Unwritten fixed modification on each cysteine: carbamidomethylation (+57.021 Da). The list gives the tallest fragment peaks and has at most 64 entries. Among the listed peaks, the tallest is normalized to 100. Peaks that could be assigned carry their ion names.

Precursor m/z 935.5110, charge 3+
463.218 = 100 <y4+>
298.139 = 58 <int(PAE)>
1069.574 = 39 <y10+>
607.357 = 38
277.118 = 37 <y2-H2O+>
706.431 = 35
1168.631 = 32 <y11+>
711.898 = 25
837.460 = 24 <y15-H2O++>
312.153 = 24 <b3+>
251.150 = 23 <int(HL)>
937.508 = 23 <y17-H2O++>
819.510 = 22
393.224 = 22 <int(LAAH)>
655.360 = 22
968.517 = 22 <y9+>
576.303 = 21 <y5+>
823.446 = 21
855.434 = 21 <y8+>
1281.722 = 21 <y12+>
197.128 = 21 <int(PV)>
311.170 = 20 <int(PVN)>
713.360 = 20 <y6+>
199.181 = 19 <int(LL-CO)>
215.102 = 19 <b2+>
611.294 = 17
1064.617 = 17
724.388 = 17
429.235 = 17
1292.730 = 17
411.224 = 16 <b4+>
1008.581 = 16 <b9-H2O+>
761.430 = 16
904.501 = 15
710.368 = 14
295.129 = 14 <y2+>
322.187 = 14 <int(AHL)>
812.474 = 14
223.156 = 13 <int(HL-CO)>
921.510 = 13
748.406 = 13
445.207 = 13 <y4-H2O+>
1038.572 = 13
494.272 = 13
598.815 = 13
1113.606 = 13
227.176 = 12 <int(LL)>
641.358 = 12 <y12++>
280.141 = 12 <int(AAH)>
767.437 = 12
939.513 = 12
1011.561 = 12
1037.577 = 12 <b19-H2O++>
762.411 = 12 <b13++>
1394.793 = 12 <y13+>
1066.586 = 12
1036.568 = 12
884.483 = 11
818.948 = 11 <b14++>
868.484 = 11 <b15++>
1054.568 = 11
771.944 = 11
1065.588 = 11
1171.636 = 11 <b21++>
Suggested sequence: VDPVNFKLLSHCLLVTLAAHLPAEF
Conf.: confident, 99%
Other possibilities: none
Elemental formula: C131H206N32O34S
Theoretical neutral mass: 2803.5095 Da
Precursor error: +0.6 ppm
Share of listed intensity explained: 61%
Backbone bonds with an ion: 13 of 24
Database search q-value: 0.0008
Precursor neutral mass: 2803.511 Da
Peptide ends: one end was not made by the enzyme
Order not shown by the fragments: V1-D2, N5-C12, P22-A23, E24-F25

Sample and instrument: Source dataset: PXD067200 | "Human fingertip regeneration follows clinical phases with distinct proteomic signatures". The sample is from Homo sapiens. Sample conditions: material: wound fluid; clinical group: fingertip amputation wound; treatment: silicone finger cap. Proteins were proteolysed with trypsin. Acquired on Q Exactive HF.